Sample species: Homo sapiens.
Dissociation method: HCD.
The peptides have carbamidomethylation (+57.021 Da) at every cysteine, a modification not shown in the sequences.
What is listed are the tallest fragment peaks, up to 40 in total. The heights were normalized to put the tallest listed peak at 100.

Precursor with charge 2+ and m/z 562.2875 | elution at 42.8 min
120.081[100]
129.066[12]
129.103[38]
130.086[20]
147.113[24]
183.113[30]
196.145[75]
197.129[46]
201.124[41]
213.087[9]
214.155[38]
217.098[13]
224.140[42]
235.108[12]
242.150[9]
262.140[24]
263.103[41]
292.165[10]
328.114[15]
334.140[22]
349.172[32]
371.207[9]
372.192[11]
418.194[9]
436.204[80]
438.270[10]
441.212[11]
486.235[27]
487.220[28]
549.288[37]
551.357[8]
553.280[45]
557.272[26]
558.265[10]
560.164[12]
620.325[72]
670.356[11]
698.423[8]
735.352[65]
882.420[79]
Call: QLFDALSSDK
P(correct): 99%
PTMs: none | Elemental formula: C49H78N12O18 | Share of listed intensity explained: 80% | Bond coverage: 8 of 9 | Species: Homo sapiens | Precursor neutral mass: 1122.560 Da | Order taken from the database: Q1-L2
Peak assignments:
120.081[100] imm. F
129.066[12] n/a
129.103[38] y1-H2O
130.086[20] y1-NH3
147.113[24] y1
183.113[30] int. LS-H2O
196.145[75] n/a
197.129[46] n/a
201.124[41] int. LS
213.087[9] n/a
214.155[38] a2
217.098[13] n/a
224.140[42] b2-H2O
235.108[12] int. FD-CO
242.150[9] b2
262.140[24] y2
263.103[41] int. FD
292.165[10] n/a
328.114[15] n/a
334.140[22] int. FDA
349.172[32] y3
371.207[9] b3-H2O
372.192[11] b3-NH3
418.194[9] y4-H2O
436.204[80] y4
438.270[10] n/a
441.212[11] n/a
486.235[27] b4-H2O
487.220[28] b4-NH3
549.288[37] y5
551.357[8] n/a
553.280[45] p-H2O 2+
557.272[26] b5-H2O
558.265[10] n/a
560.164[12] n/a
620.325[72] y6
670.356[11] b6-H2O
698.423[8] n/a
735.352[65] y7
882.420[79] y8